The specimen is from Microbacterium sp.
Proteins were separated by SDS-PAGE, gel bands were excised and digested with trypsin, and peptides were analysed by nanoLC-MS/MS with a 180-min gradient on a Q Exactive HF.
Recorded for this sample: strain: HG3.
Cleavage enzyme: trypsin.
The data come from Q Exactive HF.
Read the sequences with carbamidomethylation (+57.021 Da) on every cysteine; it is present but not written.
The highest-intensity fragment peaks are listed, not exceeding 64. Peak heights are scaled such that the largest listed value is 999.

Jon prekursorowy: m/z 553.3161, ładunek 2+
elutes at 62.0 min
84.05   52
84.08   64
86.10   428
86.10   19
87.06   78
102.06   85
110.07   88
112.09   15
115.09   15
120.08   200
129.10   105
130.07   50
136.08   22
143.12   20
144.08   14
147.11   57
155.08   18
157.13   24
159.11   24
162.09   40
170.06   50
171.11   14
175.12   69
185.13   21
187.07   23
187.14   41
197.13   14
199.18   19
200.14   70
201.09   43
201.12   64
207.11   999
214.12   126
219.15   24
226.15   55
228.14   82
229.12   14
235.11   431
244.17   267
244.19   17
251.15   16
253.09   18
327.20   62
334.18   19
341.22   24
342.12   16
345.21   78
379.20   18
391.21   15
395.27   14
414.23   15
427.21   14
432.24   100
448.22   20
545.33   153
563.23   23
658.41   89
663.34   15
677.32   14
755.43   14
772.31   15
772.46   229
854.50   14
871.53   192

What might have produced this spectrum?
SFVNIISTPK
Confidence: 99%
Other contenders: none

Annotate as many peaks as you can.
{"K-NH3 immonium": 84.08, "L/I immonium": 86.10, "N immonium": 87.06, "F immonium": 120.08, "y1-H2O": 129.10, "y1": 147.11, "int NI-CO": 200.14, "int IS": 201.12, "a2": 207.11, "int VN": 214.12, "y2-H2O": 226.15, "int NI": 228.14, "b2": 235.11, "y2": 244.17, "y3-H2O": 327.20, "b3": 334.18, "int NII": 341.22, "y3": 345.21, "y4-H2O": 414.23, "y4": 432.24, "b4": 448.22, "y5": 545.33, "y6": 658.41, "y7-NH3": 755.43, "y7": 772.46, "y8-NH3": 854.50, "y8": 871.53}